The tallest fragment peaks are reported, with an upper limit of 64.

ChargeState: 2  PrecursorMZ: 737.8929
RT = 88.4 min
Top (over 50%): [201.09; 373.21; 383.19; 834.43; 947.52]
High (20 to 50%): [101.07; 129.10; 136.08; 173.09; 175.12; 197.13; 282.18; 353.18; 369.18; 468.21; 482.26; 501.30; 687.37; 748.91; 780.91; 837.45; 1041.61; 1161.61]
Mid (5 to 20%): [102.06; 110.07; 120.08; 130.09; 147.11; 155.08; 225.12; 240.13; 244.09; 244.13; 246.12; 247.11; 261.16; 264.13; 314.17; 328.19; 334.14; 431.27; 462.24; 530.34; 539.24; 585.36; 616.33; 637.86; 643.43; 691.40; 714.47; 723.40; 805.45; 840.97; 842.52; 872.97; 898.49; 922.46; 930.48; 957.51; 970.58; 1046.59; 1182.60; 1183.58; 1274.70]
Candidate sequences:
* AELS(fo)VIFADKPEK - 90%
Precursor error: -0.2 ppm
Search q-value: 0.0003
Species: Mus musculus
Precursor neutral mass: 1473.771 Da
Peak identities: 147.11 is y1; 373.21 is y3; 501.30 is y4; 616.33 is y5; 687.37 is y6; 834.43 is y7; 947.52 is y8; 1046.59 is y9; 1161.61 is y10; 1274.70 is y11; 637.86 is y11++; 201.09 is b2; 314.17 is b3; 129.10 is y1-H2O; 130.09 is y1-NH3; 1182.60 is b11-NH3; 173.09 is a2; 244.13 is internal-DK; 261.16 is internal-IF; 328.19 is internal-LS(fo)V; 334.14 is internal-FAD; 462.24 is internal-FADK; 102.06 is immonium E; 120.08 is immonium F

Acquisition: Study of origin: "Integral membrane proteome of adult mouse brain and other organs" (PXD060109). The biological material was derived from Mus musculus. Sample details: genotype: wild type; material: heart; extract: integral membrane fraction (carbonate-extracted); time: adult. Enzyme: trypsin.